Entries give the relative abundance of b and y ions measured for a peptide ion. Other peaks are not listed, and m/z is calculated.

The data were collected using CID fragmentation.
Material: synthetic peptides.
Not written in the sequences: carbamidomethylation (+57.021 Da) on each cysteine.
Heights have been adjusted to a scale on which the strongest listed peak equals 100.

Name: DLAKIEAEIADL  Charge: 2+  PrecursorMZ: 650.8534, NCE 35
229.118 8 b2
247.129 15 y2
300.155 12 b3
318.166 11 y3
371.211 2 b7^2+
428.250 6 b4
431.250 22 y4
435.732 4 b8^2+
492.274 33 b9^2+
501.279 4 y9^2+
527.793 34 b10^2+
536.798 8 y10^2+
541.334 10 b5
560.293 18 y5
585.306 100 b11^2+
593.340 6 y11^2+
631.330 18 y6
670.377 23 b6
741.414 22 b7
760.372 6 y7
870.457 51 b8
873.456 8 y8
983.541 46 b9
1001.551 15 y9
1054.578 47 b10
1072.589 10 y10
1169.605 20 b11

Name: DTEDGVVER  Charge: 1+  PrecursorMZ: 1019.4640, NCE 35
502.298 1 y4
559.320 100 y5
617.241 2 b6
674.347 16 y6
803.389 2 y7
904.437 86 y8

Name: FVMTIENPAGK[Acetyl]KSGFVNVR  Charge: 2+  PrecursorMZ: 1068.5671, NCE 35
378.185 2 b3
388.230 5 y3
479.232 3 b4
487.299 7 y4
538.814 1 y9^2+
567.325 2 y10^2+
592.316 2 b5
602.844 2 y11^2+
615.813 2 b11^2+
634.367 5 y5
651.370 10 y12^2+
691.389 22 y6
708.391 13 y13^2+
721.359 5 b6
723.376 2 b13^2+
772.913 10 y14^2+
778.421 43 y7
825.421 2 b15^2+
829.455 9 y15^2+
835.402 6 b7
874.956 3 b16^2+
879.979 11 y16^2+
906.516 38 y8
932.455 2 b8
945.499 30 y17^2+
981.511 6 b18^2+
1003.492 6 b9
1060.513 16 b10
1076.621 7 y9
1133.643 27 y10
1204.680 8 y11
1230.619 7 b11
1301.732 100 y12
1358.714 3 b12
1415.775 54 y13
1445.746 6 b13
1502.767 3 b14
1544.818 31 y14
1649.836 2 b15
1657.902 7 y15
1748.904 6 b16
1758.950 2 y16
1862.947 2 b17
1889.990 2 y17
1962.015 4 b18

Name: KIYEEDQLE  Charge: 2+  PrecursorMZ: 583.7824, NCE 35
242.186 4 b2
261.145 23 y2
389.203 4 y3
389.685 1 b6^2+
405.250 13 b3
453.714 9 b7^2+
504.230 16 y4
510.256 48 b8^2+
534.292 16 b4
633.273 9 y5
663.335 30 b5
762.315 16 y6
778.362 11 b6
906.420 70 b7
925.379 10 y7
1019.504 100 b8
1038.463 1 y8

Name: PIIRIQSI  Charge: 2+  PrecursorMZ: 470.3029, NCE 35
211.144 28 b2
219.134 22 y2
324.228 4 b3
347.193 8 y3
361.240 27 b6^2+
404.756 44 b7^2+
460.277 4 y4
480.329 8 b4
593.413 10 b5
616.378 16 y5
721.472 48 b6
729.462 100 y6
808.504 10 b7
842.546 10 y7

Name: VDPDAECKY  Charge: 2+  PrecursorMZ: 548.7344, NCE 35
182.081 1 y1
215.103 5 b2
441.687 100 y7^2+
458.197 1 b8^2+
470.207 2 y3
498.219 2 b5
499.200 3 y8^2+
599.249 1 y4
627.262 2 b6
670.286 2 y5
787.293 1 b7
882.366 19 y7
915.388 2 b8

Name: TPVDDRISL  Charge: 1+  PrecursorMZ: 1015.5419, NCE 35
488.319 40 y4
603.346 100 y5
684.331 9 b6
718.373 12 y6
797.415 4 b7
817.441 5 y7
884.447 7 b8
914.494 4 y8

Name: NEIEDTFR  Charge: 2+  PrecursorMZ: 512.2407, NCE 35
175.119 1 y1
244.093 41 b2
322.187 6 y2
357.177 43 b3
390.698 3 y6^2+
423.235 6 y3
455.219 2 y7^2+
486.219 9 b4
538.262 17 y4
601.246 2 b5
667.305 80 y5
702.294 1 b6
780.389 100 y6

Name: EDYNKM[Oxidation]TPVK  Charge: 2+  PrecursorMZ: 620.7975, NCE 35
343.234 16 y3
408.140 2 b3
417.231 7 y7^2+
444.282 11 y4
498.763 100 y8^2+
522.183 5 b4
547.745 7 b9^2+
556.276 39 y9^2+
591.317 25 y5
719.412 16 y6
797.313 5 b6
833.455 18 y7
898.361 7 b7
995.414 2 b8
996.518 7 y8
1094.482 9 b9

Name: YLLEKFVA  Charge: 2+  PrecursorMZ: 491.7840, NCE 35
189.123 2 y2
277.155 46 b2
353.710 3 y6^2+
390.239 9 b3
397.726 2 b6^2+
447.260 29 b7^2+
464.287 6 y4
519.281 5 b4
593.329 19 y5
647.376 2 b5
706.413 100 y6
794.445 11 b6
819.497 3 y7
893.513 16 b7

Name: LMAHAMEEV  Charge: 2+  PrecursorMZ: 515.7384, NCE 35
227.118 5 b4^2+
245.132 4 b2
247.129 6 y2
316.169 2 b3
328.156 5 b6^2+
358.158 9 y6^2+
376.171 4 y3
392.678 5 b7^2+
393.676 4 y7^2+
453.228 10 b4
457.199 100 b8^2+
459.196 4 y8^2+
507.212 37 y4
524.265 3 b5
578.249 2 y5
655.305 16 b6
715.308 2 y6
784.348 37 b7
786.345 15 y7
913.391 37 b8
917.386 2 y8

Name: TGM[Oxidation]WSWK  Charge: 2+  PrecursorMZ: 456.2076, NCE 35
147.113 10 y1
159.076 14 b2
306.112 24 b3
333.192 26 y2
377.173 63 y5^2+
405.684 13 y6^2+
420.224 41 y3
492.191 10 b4
579.223 10 b5
606.303 100 y4
753.339 60 y5
765.302 11 b6
810.360 26 y6

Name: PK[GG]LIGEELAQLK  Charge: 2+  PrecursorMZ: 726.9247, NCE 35
260.197 9 y2
340.198 29 b2
376.719 2 b6^2+
388.255 8 y3
415.735 1 y7^2+
441.240 7 b7^2+
453.282 36 b3
459.293 16 y4
497.782 17 b8^2+
500.787 6 y9^2+
533.301 11 b9^2+
566.366 44 b4
572.377 19 y5
597.330 8 b10^2+
623.388 8 b5
653.872 7 b11^2+
678.398 20 y11^2+
701.419 17 y6
752.430 15 b6
830.462 11 y7
881.473 35 b7
887.483 100 y8
994.557 18 b8
1000.567 69 y9
1065.594 24 b9
1113.651 85 y10
1193.652 25 b10
1306.737 13 b11
1355.789 2 y11